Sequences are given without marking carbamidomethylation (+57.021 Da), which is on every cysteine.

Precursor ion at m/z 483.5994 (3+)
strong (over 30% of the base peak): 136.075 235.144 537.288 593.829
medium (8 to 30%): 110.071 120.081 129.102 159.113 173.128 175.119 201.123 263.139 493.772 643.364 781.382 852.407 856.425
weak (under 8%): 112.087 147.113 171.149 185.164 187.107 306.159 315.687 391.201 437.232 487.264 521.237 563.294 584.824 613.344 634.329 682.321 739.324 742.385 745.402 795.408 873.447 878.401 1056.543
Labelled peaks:
  175.12 y1
  315.69 y5^2+
  873.45 y7
  437.23 y7^2+
  493.77 y8^2+
  537.29 y9^2+
  593.83 y10^2+
  643.36 y11^2+
  263.14 b2
  613.34 y5-17
  742.39 y6-17
  856.43 y7-17
  1056.54 y9-17
  584.82 y10-18^2+
  235.14 a2
  173.13 internal-LS-28
  201.12 internal-LS
  112.09 imm. R-17
  136.08 imm. Y
Sequence: YVLSINEEGLRR, probability 0.99
Modified residues: none
Theoretical neutral mass: 1447.7783 Da
Matched intensity: 68%
Cleavages seen: 7 of 11
Protein's organism: Mus musculus

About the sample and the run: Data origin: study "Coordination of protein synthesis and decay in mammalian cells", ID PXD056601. Material from Mus musculus was analysed. The protein sample was treated with trypsin for digestion. Peptides were fragmented with HCD and the spectra were recorded on Orbitrap Exploris 480.